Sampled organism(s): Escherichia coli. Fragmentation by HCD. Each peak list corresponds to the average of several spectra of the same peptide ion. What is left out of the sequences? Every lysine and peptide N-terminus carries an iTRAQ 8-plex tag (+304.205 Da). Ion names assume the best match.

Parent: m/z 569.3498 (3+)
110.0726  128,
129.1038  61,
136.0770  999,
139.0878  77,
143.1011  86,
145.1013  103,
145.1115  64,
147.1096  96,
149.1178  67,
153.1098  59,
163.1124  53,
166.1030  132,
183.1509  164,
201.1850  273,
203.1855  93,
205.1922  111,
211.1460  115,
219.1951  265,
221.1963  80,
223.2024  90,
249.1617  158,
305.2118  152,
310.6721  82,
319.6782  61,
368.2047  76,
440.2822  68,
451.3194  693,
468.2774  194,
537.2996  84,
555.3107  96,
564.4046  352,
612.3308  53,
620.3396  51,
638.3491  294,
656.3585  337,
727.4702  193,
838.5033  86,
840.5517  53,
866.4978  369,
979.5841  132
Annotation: y1 +K (451.3194); y2 +L (564.4046); y3 +Y (727.4702); y4 +L (840.5517); b1 +Y (468.2774); b2 +S (555.3107); b3 +T (656.3585); b5 +PL (866.4978); b6 +L (979.5841); b2-H2O (537.2996); b3-H2O (638.3491); a1 (440.2822); a5 (838.5033); PL-CO internal (183.1509); PL internal (211.1460); immonium Y (136.0770); intact tag (305.2118)
Candidate sequences:
  YSTPLLYLK - confident, 99%
Molecular formula: C68[13C]14H132N16[15N]2O20
Theoretical neutral mass: 1705.0276 Da
Explained intensity: 65%
Backbone bonds with an ion: 7 of 8
Protein match: Serine acetyltransferase (cysE, P0A9D4)
Protein's organism: Escherichia coli
Order not fixed by the main ion series: P4-L5